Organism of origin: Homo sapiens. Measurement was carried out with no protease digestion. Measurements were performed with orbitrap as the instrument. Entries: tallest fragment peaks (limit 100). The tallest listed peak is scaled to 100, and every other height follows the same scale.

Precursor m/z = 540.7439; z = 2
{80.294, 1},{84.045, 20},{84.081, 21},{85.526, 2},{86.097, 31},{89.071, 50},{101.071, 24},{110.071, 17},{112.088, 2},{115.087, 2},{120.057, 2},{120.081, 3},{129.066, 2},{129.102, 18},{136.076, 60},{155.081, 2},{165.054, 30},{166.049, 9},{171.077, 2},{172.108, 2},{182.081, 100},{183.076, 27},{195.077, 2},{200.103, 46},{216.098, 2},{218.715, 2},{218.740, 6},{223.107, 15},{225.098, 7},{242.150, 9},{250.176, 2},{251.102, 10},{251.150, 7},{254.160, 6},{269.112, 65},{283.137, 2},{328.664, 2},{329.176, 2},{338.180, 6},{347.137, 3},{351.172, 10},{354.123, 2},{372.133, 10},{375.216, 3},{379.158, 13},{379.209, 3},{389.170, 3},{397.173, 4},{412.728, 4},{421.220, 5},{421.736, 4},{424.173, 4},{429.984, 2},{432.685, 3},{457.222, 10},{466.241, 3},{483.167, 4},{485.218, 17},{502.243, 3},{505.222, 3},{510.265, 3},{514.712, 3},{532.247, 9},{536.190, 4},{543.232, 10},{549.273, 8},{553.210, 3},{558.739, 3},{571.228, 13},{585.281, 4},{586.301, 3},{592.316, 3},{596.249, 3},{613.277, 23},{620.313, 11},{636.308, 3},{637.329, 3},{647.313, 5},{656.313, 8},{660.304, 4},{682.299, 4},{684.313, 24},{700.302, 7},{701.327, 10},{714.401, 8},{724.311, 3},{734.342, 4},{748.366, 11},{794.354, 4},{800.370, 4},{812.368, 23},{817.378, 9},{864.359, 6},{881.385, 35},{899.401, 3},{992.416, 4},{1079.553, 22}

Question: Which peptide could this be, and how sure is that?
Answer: AQM(+15.99)SHLQSY (very high)

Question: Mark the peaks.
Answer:
mz,ion
84.045,imm. Q-17
86.097,imm. L/I
101.071,imm. Q
110.071,imm. H
136.076,imm. Y
172.108,a2
182.081,y1
183.076,b2-17
200.103,b2
216.098,int(QS)
225.098,int(SH)
242.150,int(LQ)
251.102,y2-18
251.150,int(HL)
269.112,y2
283.137,b3-64
338.180,int(SHL)
347.137,b3
354.123,int(M(+15.99)SH-18)
372.133,int(M(+15.99)SH)
379.158,y3-18
379.209,int(HLQ)
397.173,y3
432.685,y7-17^2
466.241,int(SHLQ)
485.218,int(M(+15.99)SHL)
505.222,y8^2
543.232,a5
571.228,b5
620.313,b6-64
647.313,y5
656.313,a6
684.313,b6
734.342,y6
794.354,b7-18
812.368,b7
817.378,y7-64
864.359,y7-17
881.385,y7
899.401,b8
992.416,y8-17

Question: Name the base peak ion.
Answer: Peak at m/z 182.081, assigned y1: the last residue (Y), charge 1+.

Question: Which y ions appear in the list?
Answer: y1, y2, y3, y5, y6, y7 and y8.

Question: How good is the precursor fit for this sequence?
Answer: Calc. m/z 540.7426, error +2.5 ppm.

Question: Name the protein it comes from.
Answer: Signal transducing adapter molecule 1 (STAM, Q92783), residues 420 to 428.